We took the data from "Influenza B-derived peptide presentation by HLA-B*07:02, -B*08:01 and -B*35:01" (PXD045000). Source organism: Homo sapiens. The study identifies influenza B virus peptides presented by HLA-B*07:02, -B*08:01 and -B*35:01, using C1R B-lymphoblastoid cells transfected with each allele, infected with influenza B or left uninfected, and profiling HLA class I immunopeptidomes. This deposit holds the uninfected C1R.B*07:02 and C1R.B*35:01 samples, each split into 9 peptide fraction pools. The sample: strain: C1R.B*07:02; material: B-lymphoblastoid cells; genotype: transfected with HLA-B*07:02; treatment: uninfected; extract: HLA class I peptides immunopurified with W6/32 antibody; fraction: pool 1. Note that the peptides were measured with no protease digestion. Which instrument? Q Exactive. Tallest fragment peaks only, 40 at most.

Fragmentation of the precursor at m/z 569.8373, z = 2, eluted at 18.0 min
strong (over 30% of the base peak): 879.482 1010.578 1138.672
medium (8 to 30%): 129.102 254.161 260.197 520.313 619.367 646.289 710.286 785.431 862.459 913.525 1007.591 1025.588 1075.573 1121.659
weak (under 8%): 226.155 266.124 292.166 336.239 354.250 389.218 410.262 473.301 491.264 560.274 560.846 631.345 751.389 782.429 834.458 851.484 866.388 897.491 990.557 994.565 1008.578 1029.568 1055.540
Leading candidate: KPKHQPYKL
Chance of being right: 99%
Alternatives: none in contention
Calculated monoisotopic mass: 1137.6659 Da | Intensity explained: 61% | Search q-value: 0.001 | From protein: FERM domain-containing protein 8 (FRMD8, Q9BZ67) | Protein positions: 89-97 | Observed mass: 1137.660 Da
What each peak is: [(226.155, "b2"), (260.197, "y2"), (266.124, "int HQ"), (292.166, "int YK"), (336.239, "b3-H2O"), (354.250, "b3"), (389.218, "int PYK"), (473.301, "b4-H2O"), (520.313, "y4"), (619.367, "b5"), (631.345, "y5-NH3"), (751.389, "int PKHQPY"), (785.431, "y6"), (851.484, "a7"), (862.459, "b7-NH3"), (879.482, "b7"), (913.525, "y7"), (990.557, "b8-NH3"), (1010.578, "y8"), (1138.672, "precursor")]